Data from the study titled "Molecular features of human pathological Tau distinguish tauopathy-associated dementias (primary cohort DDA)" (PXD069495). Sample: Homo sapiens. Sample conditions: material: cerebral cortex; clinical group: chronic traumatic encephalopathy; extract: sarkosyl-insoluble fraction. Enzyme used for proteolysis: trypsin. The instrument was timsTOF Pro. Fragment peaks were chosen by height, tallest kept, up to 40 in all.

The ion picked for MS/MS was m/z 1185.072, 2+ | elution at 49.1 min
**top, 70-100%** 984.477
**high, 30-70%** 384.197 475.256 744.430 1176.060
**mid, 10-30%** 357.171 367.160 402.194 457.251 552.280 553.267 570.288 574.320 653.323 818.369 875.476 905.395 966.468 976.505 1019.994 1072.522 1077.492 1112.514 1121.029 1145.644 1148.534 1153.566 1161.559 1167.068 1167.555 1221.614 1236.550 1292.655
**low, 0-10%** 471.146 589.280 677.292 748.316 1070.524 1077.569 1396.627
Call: QTTAPATM[Oxidation]STAASGTTMGLVEQAK (very strong)
PTMs: oxidation on M8
Calculated mass: 2368.1250 Da
Matched intensity: 69%
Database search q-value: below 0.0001
Protein match: Calcium/calmodulin-dependent protein kinase type II subunit beta (CAMK2B, Q13554)
Protein positions: 319-342
Measured neutral mass: 2368.129 Da
Assigned peaks:
984.477 → y20 2+
1176.060 → p-H2O 2+
475.256 → y4
744.430 → y7
1221.614 → y12
905.395 → b9
1077.492 → b11
1019.994 → y21 2+
875.476 → y8
570.288 → b6
976.505 → y9
1121.029 → y23 2+
1148.534 → b12
818.369 → b8
574.320 → y5
1112.514 → y23-NH3 2+
1292.655 → y13
553.267 → b6-NH3
653.323 → b7-H2O
552.280 → b6-H2O
402.194 → b4
1070.524 → y22 2+
1077.569 → y10